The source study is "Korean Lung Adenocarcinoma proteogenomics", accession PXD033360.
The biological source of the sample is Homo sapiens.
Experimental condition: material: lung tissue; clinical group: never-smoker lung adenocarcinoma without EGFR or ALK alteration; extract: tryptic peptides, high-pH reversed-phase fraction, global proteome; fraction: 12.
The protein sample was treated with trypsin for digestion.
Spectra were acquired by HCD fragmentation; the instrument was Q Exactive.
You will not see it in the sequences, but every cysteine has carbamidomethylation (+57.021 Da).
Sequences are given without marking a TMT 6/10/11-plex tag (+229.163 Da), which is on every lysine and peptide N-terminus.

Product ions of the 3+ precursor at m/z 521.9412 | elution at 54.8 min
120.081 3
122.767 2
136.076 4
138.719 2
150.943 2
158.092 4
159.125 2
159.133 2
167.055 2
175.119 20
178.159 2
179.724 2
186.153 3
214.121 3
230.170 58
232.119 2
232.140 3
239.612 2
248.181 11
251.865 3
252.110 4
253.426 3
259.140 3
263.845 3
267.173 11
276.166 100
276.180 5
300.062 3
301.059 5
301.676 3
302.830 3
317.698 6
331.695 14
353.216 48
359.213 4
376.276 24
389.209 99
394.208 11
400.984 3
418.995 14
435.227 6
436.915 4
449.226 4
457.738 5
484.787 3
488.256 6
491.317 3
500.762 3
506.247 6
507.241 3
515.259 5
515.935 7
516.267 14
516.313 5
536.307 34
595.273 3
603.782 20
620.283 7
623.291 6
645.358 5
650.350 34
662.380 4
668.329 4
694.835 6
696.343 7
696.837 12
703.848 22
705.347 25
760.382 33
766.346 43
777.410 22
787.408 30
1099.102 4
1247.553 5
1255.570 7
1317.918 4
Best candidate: FREDHNCK [99%]
Modifications: only the fixed ones
Calculated mass: 1562.8029 Da
Mass error: -0.7 ppm
Explained intensity: 47%
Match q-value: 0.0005
Source protein: N-acetylgalactosaminyltransferase 7 (GALNT7, Q86SF2)
Taxon: Homo sapiens
Observed mass: 1562.802 Da
Labelled peaks:
120.081  F immonium
230.170  intact tag
252.110  int HN
267.173  b2++
331.695  b3++
376.276  y1
389.209  b4++
394.208  y4++
449.226  b5-NH3++
457.738  b5++
506.247  b6-NH3++
507.241  y6-H2O++
515.935  precursor-H2O+++
516.267  precursor-NH3+++
516.313  b2-NH3
536.307  y2
645.358  b3-NH3
650.350  y3
662.380  b3
760.382  b4-NH3
777.410  b4
787.408  y4